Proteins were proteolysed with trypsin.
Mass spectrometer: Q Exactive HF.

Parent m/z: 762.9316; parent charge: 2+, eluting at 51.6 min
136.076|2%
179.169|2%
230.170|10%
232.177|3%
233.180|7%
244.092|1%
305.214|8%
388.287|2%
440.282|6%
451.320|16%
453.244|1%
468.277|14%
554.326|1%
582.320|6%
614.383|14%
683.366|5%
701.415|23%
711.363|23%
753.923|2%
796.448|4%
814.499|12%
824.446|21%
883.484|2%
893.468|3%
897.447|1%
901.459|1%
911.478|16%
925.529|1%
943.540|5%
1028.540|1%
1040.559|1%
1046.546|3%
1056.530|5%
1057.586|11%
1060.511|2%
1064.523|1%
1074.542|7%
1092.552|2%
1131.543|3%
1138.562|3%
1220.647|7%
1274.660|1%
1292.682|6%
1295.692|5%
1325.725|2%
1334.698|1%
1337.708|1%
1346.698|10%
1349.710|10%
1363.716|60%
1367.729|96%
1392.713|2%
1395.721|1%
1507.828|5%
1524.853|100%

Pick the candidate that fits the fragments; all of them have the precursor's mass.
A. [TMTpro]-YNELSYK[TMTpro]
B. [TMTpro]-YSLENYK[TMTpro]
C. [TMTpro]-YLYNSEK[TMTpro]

A - [TMTpro]-YNELSYK[TMTpro]. b and y ions matched in the spectrum: 12 for A, 6 for B and 4 for C.

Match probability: 99%
Matched peaks:
451.320,y1
614.383,y2
701.415,y3
814.499,y4
943.540,y5
1057.586,y6
468.277,b1
582.320,b2
711.363,b3
824.446,b4
911.478,b5
1074.542,b6
925.529,y5-H2O
1040.559,y6-NH3
893.468,b5-H2O
1056.530,b6-H2O
440.282,a1
554.326,a2
683.366,a3
796.448,a4
883.484,a5
1046.546,a6
753.923,parent-H2O++
1524.853,parent
136.076,imm(Y)
305.214,intact tag